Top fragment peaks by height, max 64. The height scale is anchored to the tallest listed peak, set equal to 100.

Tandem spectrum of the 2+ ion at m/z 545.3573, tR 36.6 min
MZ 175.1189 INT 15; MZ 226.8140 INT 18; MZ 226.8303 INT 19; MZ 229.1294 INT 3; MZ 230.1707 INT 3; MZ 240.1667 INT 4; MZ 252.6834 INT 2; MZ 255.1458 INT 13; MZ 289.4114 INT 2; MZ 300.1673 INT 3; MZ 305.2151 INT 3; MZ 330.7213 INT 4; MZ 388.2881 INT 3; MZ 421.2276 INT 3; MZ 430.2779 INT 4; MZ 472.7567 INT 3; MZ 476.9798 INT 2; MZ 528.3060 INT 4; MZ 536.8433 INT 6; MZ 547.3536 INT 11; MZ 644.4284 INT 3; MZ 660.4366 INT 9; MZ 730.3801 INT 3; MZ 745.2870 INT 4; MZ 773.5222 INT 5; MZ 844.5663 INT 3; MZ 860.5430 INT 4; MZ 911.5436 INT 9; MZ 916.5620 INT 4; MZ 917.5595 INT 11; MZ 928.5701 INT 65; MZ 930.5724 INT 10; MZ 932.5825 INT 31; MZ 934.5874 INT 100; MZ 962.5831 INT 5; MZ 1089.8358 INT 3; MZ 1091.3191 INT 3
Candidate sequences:
1) NK[+304.2071]LLAAR (0.85)
Modified residues: a TMTpro tag on K2
Monoisotopic mass: 1088.6991 Da
Error: +0.9 ppm
Backbone bonds with an ion: 5 of 6
Neutral mass: 1088.700 Da
Stretches of unproven order: N1-K2
Peak assignments:
| m/z | ion |
|---|---|
| 175.1189 | y(1) |
| 229.1294 | y(2)-NH3 |
| 300.1673 | y(3)-NH3 |
| 305.2151 | cleaved tag |
| 430.2779 | y(4) |
| 536.8433 | parent-NH3++ |
| 547.3536 | b(2) |
| 660.4366 | b(3) |
| 773.5222 | b(4) |
| 844.5663 | b(5) |

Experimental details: Protease for the digest: trypsin. The peptides were measured on Orbitrap Fusion Lumos.